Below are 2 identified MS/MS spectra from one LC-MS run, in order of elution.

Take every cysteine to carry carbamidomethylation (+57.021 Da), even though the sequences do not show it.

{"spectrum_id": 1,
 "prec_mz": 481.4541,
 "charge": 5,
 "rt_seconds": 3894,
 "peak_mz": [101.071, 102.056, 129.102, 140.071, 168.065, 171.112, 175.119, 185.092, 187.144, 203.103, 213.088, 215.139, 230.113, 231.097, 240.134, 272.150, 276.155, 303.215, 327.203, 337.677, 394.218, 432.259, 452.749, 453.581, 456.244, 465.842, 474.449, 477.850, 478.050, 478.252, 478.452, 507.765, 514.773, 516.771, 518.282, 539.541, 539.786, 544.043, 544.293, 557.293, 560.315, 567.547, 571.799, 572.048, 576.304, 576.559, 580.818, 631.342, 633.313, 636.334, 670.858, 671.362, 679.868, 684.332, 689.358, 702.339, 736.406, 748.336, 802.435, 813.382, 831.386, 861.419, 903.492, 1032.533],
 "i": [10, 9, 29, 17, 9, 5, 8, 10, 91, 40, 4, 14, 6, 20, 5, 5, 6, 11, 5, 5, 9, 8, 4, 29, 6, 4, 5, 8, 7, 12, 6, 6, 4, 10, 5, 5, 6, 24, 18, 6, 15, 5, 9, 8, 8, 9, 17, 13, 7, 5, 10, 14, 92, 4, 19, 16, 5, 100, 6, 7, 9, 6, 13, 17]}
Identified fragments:
- y1, 175.119
- y2, 303.215
- y3, 432.259
- y4, 560.315
- y5, 689.358
- y6, 802.435
- y7, 903.492
- y8, 1032.533
- y8++, 516.771
- y9++, 580.818
- y10++, 631.342
- y11++, 679.868
- y11+++, 453.581
- y12++, 736.406
- b2, 231.097
- b7, 831.386
- y4-NH3++, 272.150
- y8-H2O++, 507.765
- y11-H2O++, 670.858
- b2-H2O, 213.088
- b7-H2O, 813.382
- a2, 203.103
- prec-H2O^5, 477.850
- prec-NH3^5, 478.050
- int TL-CO, 187.144
- int TL, 215.139
- int TQ, 230.113
- int PTK, 327.203
- int PTKE, 456.244
- int PTKET, 557.293
- imm(Q), 101.071
- imm(E), 102.056
- prec-NH3^5 isotope, 478.252
- prec-NH3^5 2nd isotope, 478.452
- y11-H2O++ isotope, 671.362
Plausible peptides:
#1 TETQEKNTLPTKETIEQEKR	99%
PTMs: none; Bonds covered: 14 of 19

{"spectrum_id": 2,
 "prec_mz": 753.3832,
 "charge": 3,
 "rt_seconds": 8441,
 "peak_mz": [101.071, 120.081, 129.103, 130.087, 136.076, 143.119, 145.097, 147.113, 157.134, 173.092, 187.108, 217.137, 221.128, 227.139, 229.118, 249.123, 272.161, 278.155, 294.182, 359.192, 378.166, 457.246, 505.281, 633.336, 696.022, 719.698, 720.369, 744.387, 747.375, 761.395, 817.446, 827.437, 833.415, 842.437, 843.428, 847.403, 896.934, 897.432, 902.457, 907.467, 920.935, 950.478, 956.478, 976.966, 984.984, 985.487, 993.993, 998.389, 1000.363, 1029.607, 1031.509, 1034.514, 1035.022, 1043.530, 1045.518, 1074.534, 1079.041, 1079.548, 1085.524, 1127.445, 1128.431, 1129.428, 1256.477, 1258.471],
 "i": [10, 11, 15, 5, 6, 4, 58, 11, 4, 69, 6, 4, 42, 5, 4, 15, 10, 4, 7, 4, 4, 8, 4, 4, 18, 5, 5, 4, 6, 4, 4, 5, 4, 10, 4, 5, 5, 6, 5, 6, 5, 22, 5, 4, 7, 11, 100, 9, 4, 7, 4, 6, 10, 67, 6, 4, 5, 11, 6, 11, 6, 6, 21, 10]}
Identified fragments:
- y1, 147.113
- y2, 294.182
- y3, 457.246
- y6, 827.437
- y7, 956.478
- y8, 1085.524
- y13++, 842.437
- y15++, 950.478
- y16++, 993.993
- y17++, 1043.530
- y17+++, 696.022
- y18++, 1079.041
- y18+++, 719.698
- b2, 173.092
- b3, 272.161
- b4, 359.192
- b10, 1074.534
- y1-H2O, 129.103
- y1-NH3, 130.087
- y16-H2O++, 984.984
- y16-NH3++, 985.487
- y17-H2O++, 1034.514
- y17-NH3++, 1035.022
- a2, 145.097
- prec-H2O+++, 747.375
- int VS, 187.108
- int EV, 229.118
- imm(Q), 101.071
- imm(F), 120.081
- imm(Y), 136.076
- y18++ isotope, 1079.548
Plausible peptides:
#1 TAVSSELRTEVEENQKYFK	99%
PTMs: none; Bonds covered: 12 of 18

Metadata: Source species: Homo sapiens. HLA class I peptidomes were profiled by immunoprecipitation and LC-MS/MS across several cancer cell lines and primary fibroblasts to examine how protein abundance and turnover shape antigen presentation. Peptides from multiple allelic binding specificities were identified, and binding motifs were determined. Experimental condition: strain: HCC1143; material: cells; extract: HLA class I bound peptides (immunoprecipitation); method: Q Exactive. Which fragmentation method? HCD.